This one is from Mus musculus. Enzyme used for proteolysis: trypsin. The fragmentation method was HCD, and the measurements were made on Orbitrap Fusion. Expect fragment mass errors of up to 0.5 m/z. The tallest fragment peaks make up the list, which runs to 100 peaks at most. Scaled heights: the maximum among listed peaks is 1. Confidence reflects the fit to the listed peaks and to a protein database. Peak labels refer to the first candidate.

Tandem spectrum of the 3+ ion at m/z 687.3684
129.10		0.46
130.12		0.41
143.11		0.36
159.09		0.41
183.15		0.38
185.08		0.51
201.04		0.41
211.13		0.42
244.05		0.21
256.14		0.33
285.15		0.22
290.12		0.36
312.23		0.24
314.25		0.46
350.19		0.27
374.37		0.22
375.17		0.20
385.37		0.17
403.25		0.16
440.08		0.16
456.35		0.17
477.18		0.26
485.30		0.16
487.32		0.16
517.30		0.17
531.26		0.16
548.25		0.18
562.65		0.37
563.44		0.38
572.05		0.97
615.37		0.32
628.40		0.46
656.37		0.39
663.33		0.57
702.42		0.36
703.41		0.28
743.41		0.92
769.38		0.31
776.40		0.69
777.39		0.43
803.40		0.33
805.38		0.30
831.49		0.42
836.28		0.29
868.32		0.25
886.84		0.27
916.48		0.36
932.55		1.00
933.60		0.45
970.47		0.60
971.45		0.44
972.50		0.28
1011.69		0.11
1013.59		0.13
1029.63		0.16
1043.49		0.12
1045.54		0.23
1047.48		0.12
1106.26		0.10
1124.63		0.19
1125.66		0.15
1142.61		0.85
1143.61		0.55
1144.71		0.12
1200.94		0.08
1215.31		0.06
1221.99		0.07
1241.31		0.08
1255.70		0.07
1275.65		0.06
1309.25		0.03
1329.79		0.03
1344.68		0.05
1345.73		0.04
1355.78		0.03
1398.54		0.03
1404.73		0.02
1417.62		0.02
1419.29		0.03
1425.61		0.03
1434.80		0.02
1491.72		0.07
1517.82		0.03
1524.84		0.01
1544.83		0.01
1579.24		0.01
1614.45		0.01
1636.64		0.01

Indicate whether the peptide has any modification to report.
No, there is none to report.

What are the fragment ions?
374.37 y3, 487.32 y4, 244.05 y4++, 615.37 y5, 702.42 y6, 831.49 y7, 932.55 y8, 1045.54 y9, 1142.61 y10, 572.05 y10++, 1255.70 y11, 628.40 y11++, 803.40 y13++, 143.11 b2, 456.35 b5, 805.38 b7, 403.25 b7++, 129.10 y1-H2O, 1124.63 y10-H2O, 159.09 imm W, 933.60 y8 iso1, 1125.66 y10-H2O iso1, 1143.61 y10 iso1

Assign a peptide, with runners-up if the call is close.
AAPCIYWLPLTESQIVQK (0.99)

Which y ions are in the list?
y3, y4, y5, y6, y7, y8, y9, y10, y11 and y13.